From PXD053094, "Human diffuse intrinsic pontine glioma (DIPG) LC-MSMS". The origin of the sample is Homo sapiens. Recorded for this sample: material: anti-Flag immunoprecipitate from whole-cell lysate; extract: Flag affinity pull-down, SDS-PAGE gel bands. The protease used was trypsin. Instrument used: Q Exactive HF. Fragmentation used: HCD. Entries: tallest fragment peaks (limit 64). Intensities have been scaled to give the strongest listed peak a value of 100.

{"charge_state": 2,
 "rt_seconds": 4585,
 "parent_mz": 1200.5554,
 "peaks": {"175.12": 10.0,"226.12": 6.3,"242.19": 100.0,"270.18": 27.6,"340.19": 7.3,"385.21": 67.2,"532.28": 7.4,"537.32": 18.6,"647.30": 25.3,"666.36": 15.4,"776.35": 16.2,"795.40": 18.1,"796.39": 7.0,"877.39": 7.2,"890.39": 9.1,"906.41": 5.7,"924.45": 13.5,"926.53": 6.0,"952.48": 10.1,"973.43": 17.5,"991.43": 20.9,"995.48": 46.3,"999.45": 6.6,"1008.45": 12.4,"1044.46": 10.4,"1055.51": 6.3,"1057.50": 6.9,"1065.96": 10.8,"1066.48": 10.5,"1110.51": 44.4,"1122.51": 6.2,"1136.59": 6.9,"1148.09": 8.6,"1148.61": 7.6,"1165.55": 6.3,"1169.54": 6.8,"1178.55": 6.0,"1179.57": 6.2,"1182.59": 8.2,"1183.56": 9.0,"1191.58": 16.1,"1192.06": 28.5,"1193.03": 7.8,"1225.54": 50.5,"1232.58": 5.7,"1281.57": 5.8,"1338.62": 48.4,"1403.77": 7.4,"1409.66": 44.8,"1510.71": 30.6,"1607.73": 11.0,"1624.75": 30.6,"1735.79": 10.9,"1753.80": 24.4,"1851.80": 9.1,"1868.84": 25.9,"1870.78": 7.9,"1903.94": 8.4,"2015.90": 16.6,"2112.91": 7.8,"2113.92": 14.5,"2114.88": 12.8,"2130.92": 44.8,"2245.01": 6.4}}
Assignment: [Carbamidomethyl]-VIDFDENTALDDAEEESFRK
Reliability: 0.85
Mods: carbamidomethylation on the N-terminus; Elemental formula: C102H154N26O41; Precursor error: +8.2 ppm; Matched intensity: 78%; Bonds covered: 16 of 19; Taxon: Homo sapiens; Measured neutral mass: 2399.096 Da; Residues the ladder does not order: S17-K20
Identified fragments: 537.32 -> y(4); 666.36 -> y(5) +E; 795.40 -> y(6) +E; 924.45 -> y(7) +E; 995.48 -> y(8) +A; 1110.51 -> y(9) +D; 1225.54 -> y(10) +D; 1338.62 -> y(11) +L; 1409.66 -> y(12) +A; 1510.71 -> y(13) +T; 1624.75 -> y(14) +N; 1753.80 -> y(15) +E; 877.39 -> y(15)++; 1868.84 -> y(16) +D; 2015.90 -> y(17) +F; 1008.45 -> y(17)++; 2130.92 -> y(18) +D; 1065.96 -> y(18)++; 1122.51 -> y(19)++ +I; 270.18 -> b(2) +[Carbamidomethyl]-VI; 385.21 -> b(3) +D; 532.28 -> b(4) +F; 647.30 -> b(5) +D; 776.35 -> b(6) +E; 890.39 -> b(7) +N; 991.43 -> b(8) +T; 1607.73 -> y(14)-NH3; 1735.79 -> y(15)-H2O; 1851.80 -> y(16)-NH3; 999.45 -> y(17)-H2O++; 2112.91 -> y(18)-H2O; 2113.92 -> y(18)-NH3; 973.43 -> b(8)-H2O; 1044.46 -> b(9)-H2O; 242.19 -> a(2)